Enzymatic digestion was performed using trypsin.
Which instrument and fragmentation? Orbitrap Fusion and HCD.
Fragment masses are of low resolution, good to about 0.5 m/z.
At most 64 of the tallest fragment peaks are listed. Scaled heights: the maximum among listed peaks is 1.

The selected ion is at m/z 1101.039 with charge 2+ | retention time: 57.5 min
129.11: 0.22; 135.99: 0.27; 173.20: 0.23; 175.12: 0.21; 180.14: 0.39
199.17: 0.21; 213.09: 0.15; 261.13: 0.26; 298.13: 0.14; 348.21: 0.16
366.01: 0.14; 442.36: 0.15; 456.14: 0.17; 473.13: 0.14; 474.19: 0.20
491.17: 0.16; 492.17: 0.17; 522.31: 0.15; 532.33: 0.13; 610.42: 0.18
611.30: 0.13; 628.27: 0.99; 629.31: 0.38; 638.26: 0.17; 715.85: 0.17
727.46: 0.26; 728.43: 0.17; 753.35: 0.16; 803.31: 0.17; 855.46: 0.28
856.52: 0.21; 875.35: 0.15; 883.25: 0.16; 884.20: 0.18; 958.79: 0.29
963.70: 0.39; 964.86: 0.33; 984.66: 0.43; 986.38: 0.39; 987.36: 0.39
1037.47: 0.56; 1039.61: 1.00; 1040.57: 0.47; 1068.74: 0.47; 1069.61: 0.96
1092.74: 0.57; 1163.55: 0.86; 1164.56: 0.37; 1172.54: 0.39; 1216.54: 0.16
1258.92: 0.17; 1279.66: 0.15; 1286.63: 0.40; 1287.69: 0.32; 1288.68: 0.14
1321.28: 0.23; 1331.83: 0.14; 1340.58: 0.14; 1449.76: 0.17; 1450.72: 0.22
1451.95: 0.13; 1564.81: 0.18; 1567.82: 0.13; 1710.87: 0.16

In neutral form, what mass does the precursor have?
2200.063 Da, obtained as 2 × (m/z − 1.00728).

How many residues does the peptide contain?
Residues: 18.

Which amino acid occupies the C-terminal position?
Lysine (K).

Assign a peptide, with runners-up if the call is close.
LM[Oxidation]TEFNYNSVMQVPRVEK
Probability: 0.99

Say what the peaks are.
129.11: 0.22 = y1-H2O; 135.99: 0.27 = immonium Y; 173.20: 0.23 = ?; 175.12: 0.21 = ?; 180.14: 0.39 = ?
199.17: 0.21 = ?; 213.09: 0.15 = ?; 261.13: 0.26 = b2; 298.13: 0.14 = ?; 348.21: 0.16 = ?
366.01: 0.14 = ?; 442.36: 0.15 = ?; 456.14: 0.17 = ?; 473.13: 0.14 = b4-H2O; 474.19: 0.20 = ?
491.17: 0.16 = b4; 492.17: 0.17 = ?; 522.31: 0.15 = ?; 532.33: 0.13 = ?; 610.42: 0.18 = y5-H2O or a5
611.30: 0.13 = ?; 628.27: 0.99 = y5; 629.31: 0.38 = y5 13C; 638.26: 0.17 = b5; 715.85: 0.17 = ?
727.46: 0.26 = y6; 728.43: 0.17 = ?; 753.35: 0.16 = ?; 803.31: 0.17 = ?; 855.46: 0.28 = y7
856.52: 0.21 = ?; 875.35: 0.15 = ?; 883.25: 0.16 = ?; 884.20: 0.18 = ?; 958.79: 0.29 = ?
963.70: 0.39 = b16(2+); 964.86: 0.33 = ?; 984.66: 0.43 = ?; 986.38: 0.39 = y8; 987.36: 0.39 = ?
1037.47: 0.56 = ?; 1039.61: 1.00 = ?; 1040.57: 0.47 = ?; 1068.74: 0.47 = ?; 1069.61: 0.96 = ?
1092.74: 0.57 = ?; 1163.55: 0.86 = ?; 1164.56: 0.37 = ?; 1172.54: 0.39 = y10; 1216.54: 0.16 = ?
1258.92: 0.17 = ?; 1279.66: 0.15 = ?; 1286.63: 0.40 = y11; 1287.69: 0.32 = y11 13C; 1288.68: 0.14 = ?
1321.28: 0.23 = ?; 1331.83: 0.14 = ?; 1340.58: 0.14 = ?; 1449.76: 0.17 = y12; 1450.72: 0.22 = ?
1451.95: 0.13 = ?; 1564.81: 0.18 = ?; 1567.82: 0.13 = ?; 1710.87: 0.16 = y14

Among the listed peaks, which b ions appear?
b2, b4, b5 and b16.

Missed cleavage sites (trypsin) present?
1, C-terminal to R15.

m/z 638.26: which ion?
The signal at m/z 638.26 corresponds to b5, namely the first 5 residues (LMTEF), charge 1+.